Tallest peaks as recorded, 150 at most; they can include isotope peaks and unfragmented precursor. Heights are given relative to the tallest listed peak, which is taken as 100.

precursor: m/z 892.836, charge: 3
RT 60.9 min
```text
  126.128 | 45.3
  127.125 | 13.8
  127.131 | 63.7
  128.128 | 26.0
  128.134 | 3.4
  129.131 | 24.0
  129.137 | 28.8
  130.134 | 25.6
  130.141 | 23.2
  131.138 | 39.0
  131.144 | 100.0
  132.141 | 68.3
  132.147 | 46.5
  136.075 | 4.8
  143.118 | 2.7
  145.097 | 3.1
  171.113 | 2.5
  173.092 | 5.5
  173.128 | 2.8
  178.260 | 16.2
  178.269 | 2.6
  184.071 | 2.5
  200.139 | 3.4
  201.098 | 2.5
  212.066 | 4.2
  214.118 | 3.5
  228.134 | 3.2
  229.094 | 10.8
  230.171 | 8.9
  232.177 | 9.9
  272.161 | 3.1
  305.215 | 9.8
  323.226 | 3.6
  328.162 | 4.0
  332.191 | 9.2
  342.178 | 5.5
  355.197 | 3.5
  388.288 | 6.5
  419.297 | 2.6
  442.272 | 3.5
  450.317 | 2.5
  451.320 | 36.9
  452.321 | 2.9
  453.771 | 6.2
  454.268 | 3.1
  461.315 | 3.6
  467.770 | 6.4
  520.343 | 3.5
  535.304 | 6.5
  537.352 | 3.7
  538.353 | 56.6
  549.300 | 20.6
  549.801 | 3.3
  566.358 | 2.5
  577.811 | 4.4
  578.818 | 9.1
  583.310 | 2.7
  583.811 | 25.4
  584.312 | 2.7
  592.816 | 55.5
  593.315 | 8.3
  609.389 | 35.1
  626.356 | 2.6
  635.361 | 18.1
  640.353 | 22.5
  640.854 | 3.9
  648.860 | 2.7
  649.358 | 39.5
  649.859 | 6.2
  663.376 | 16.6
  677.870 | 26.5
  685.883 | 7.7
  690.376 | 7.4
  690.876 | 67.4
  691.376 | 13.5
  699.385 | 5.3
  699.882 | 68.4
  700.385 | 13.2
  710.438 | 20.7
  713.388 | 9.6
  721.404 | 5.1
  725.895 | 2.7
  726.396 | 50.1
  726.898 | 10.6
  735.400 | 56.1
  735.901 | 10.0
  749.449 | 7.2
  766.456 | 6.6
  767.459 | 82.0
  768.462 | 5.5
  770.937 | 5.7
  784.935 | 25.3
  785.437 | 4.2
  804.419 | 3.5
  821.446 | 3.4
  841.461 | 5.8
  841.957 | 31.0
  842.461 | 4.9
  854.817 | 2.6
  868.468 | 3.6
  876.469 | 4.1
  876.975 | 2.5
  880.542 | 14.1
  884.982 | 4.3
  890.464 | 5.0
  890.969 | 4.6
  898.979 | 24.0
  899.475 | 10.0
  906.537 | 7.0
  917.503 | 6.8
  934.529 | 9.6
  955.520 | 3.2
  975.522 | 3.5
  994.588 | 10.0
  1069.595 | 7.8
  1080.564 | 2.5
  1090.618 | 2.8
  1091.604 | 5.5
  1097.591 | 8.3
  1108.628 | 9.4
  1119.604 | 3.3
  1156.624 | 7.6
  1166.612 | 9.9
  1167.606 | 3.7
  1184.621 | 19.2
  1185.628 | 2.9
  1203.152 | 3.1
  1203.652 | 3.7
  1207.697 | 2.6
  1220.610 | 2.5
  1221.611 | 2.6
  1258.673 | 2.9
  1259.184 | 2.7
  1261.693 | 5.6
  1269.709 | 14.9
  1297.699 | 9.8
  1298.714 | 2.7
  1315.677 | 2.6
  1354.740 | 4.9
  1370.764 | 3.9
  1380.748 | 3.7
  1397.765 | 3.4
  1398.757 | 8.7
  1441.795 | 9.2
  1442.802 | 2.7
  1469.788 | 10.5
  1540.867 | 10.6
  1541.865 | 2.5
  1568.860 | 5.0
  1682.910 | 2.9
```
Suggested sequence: (+304.21)-RSDTGLYSITAVNNLGTASK(+304.21)
Reliability: near certain
Next best: nothing close
PTMs: a TMTpro tag on the N-terminus and a TMTpro tag on K20
Matched intensity: 86%
Source protein: Titin (Ttn, A2ASS6)
Order not fixed by the main ion series: S2-D3, T4-G5
Fragment assignments:
451.320  y1
538.353  y2
609.389  y3
710.438  y4
767.459  y5
880.542  y6
994.588  y7
1108.628  y8
1207.697  y9
461.315  b1
663.376  b3
332.191  b3^2+
821.446  b5
934.529  b6
467.770  b6^2+
1097.591  b7
549.300  b7^2+
1184.621  b8
592.816  b8^2+
1297.699  b9
649.358  b9^2+
1398.757  b10
699.882  b10^2+
1469.788  b11
735.400  b11^2+
1568.860  b12
784.935  b12^2+
1682.910  b13
841.957  b13^2+
898.979  b14^2+
955.520  b15^2+
520.343  y2-18
749.449  y5-18
1090.618  y8-18
1091.604  y8-17
804.419  b5-17
917.503  b6-17
1080.564  b7-17
1166.612  b8-18
583.811  b8-18^2+
640.353  b9-18^2+
1380.748  b10-18
690.876  b10-18^2+
726.396  b11-18^2+
890.464  b14-17^2+
975.522  b16-17^2+
906.537  a6
1069.595  a7
1156.624  a8
1269.709  a9
1370.764  a10
1441.795  a11
1540.867  a12
143.118  internal GL-28
145.097  internal TA-28
171.113  internal GL
173.092  internal TA
200.139  internal NL-28
201.098  internal NN-28
214.118  internal VN
228.134  internal NL
229.094  internal NN
272.161  internal TGL
328.162  internal VNN
342.178  internal NNL
136.075  imm Y
305.215  intact tag
126.128  tag reporter
127.125  tag reporter
127.131  tag reporter
128.128  tag reporter
128.134  tag reporter
129.131  tag reporter
129.137  tag reporter
130.134  tag reporter
130.141  tag reporter
131.138  tag reporter
131.144  tag reporter
132.141  tag reporter
132.147  tag reporter
452.321  y1 13C
549.801  b7^2+ 13C
584.312  b8-18^2+ 13C
593.315  b8^2+ 13C
640.854  b9-18^2+ 13C
649.859  b9^2+ 13C
691.376  b10-18^2+ 13C
700.385  b10^2+ 13C
726.898  b11-18^2+ 13C
735.901  b11^2+ 13C
768.462  y5 13C
785.437  b12^2+ 13C
842.461  b13^2+ 13C
890.969  b14-17^2+ 13C
899.475  b14^2+ 13C
1167.606  b8-18 13C
1185.628  b8 13C
1442.802  a11 13C
1541.865  a12 13C

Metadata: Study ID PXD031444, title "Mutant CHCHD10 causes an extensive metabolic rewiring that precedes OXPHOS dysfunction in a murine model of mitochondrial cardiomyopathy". The sample comes from Mus musculus. The sample: material: heart. For digestion, trypsin was used. The mass spectrometer used was Orbitrap Fusion Lumos, with HCD as the fragmentation method.